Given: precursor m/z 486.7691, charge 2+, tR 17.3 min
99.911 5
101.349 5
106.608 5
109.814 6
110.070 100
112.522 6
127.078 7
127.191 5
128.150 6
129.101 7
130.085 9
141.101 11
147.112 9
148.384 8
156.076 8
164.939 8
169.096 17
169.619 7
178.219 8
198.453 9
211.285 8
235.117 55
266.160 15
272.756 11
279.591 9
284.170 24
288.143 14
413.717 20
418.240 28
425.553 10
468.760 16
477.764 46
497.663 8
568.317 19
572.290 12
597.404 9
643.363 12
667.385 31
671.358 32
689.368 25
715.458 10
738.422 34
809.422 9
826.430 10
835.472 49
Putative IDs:
- HPAVGAGVHK (very strong, 99%)
Molecular formula: C43H69N15O11
Precursor mass error: -6.6 ppm
Explained intensity: 74%
Cleavages seen: 6 of 9
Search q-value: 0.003
Protein: Candidate alpha glycosidase Glycoside hydrolase family 13 (Fjoh_1398, A5FK35)
Cleavage: one end was not made by the enzyme
Residues the ladder does not order: G5-V8
Matched peaks:
147.112	y(1)
284.170	y(2)
568.317	y(6)
667.385	y(7)
738.422	y(8)
835.472	y(9)
418.240	y(9)++
235.117	b(2)
689.368	b(8)
826.430	b(9)
413.717	b(9)++
129.101	y(1)-H2O
130.085	y(1)-NH3
266.160	y(2)-H2O
288.143	b(3)-H2O
572.290	b(7)-H2O
671.358	b(8)-H2O
477.764	parent-H2O++
141.101	internal-PA-CO
169.096	internal-PA
110.070	H immonium

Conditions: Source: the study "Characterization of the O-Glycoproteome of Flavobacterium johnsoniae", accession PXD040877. The sample under study is from Flavobacterium johnsoniae UW101. Conditions of this sample: strain: UW101; material: soluble fraction; extract: SDS-PAGE gel bands, trypsin digest. Enzymatic digestion was performed using trypsin. Instrument used: Orbitrap Fusion Lumos.